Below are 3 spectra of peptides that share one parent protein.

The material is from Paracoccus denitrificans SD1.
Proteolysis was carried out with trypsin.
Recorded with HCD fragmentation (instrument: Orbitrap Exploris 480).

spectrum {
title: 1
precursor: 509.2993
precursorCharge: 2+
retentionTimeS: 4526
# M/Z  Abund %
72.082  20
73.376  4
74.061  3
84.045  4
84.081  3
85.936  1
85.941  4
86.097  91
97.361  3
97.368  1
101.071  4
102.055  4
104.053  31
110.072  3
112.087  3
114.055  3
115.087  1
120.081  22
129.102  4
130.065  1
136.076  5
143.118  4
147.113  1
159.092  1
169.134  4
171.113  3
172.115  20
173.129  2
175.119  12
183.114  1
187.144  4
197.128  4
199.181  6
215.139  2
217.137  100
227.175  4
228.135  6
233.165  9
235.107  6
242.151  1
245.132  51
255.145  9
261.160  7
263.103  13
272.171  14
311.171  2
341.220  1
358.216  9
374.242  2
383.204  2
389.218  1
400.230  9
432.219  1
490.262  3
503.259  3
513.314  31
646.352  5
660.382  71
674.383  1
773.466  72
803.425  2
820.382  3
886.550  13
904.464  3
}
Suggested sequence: MLIFLQPR - 0.99
Fragment ions: a2 217.137, immonium L/I 86.097, y6 773.466, y5 660.382, b2 245.132, immonium M 104.053, y4 513.314, immonium F 120.081, y2 272.171, y7 886.550, y1 175.119, y3 400.230, int(IF-CO) 233.165, y2-NH3 255.145, b3 358.216, int(IF) 261.160, int(LI-CO) 199.181, int(LI) 227.175, immonium Q-NH3 84.045, immonium Q 101.071, immonium R-NH3 112.087, y3-NH3 383.204, int(LIF) 374.242, int(FLQ) 389.218, int(LQ) 242.151

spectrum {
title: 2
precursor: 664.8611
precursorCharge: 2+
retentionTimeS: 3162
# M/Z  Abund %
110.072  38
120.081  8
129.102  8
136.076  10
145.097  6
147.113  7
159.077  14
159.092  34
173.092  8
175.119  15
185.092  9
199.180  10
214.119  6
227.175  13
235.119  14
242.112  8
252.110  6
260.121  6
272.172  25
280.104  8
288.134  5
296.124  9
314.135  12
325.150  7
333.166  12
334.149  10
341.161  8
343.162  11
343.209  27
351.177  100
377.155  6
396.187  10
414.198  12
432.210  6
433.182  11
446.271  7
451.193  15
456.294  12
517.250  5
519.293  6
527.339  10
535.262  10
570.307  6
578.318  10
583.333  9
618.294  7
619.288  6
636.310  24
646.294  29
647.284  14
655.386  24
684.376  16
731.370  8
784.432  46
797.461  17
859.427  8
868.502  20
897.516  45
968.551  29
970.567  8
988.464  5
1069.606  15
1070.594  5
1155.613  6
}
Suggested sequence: TGTTALEQALAPR - 0.99
Fragment ions: y7 784.432, y8 897.516, y9 968.551, y3 343.209, y2 272.172, y6 655.386, y1 175.119, y10 1069.606, b2 159.077, y4 456.294, b5-H2O 414.198, b4-H2O 343.162, b3-H2O 242.112, b3 260.121, b5 432.210

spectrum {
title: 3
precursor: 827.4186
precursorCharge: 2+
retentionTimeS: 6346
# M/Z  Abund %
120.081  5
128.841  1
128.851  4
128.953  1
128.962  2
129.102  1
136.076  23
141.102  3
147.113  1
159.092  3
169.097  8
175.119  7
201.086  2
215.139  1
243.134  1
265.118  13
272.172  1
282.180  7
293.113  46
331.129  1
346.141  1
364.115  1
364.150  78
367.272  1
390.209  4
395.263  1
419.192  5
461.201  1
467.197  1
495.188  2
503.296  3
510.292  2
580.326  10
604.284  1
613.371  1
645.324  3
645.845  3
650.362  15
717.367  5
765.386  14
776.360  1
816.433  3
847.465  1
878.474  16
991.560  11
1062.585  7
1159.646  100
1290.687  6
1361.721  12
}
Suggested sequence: YEAMPALIDFLSQR - 0.99
Fragment ions: y10 1159.646, b3 364.150, b2 293.113, immonium Y 136.076, y7 878.474, y5 650.362, y6 765.386, a2 265.118, y12 1361.721, y8 991.560, y10++ 580.326, int(PA) 169.097, y9 1062.585, int(PAL) 282.180, y1 175.119, y11 1290.687, immonium F 120.081, y3 390.209, int(PA-CO) 141.102, y11++ 645.845, y4 503.296, b4 495.188, int(EA) 201.086, int(PALID) 510.292, a4 467.197, b3-H2O 346.141, b7 776.360, int(PALI) 395.263

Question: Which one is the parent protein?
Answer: Gamma-glutamyl kinase (Pden_3871, A1B8U3).

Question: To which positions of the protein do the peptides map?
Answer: MLIFLQPR (1-8), TGTTALEQALAPR (17-29), YEAMPALIDFLSQR (142-155).

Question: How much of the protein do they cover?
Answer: Residue count: 35 covered of 201 total (17%).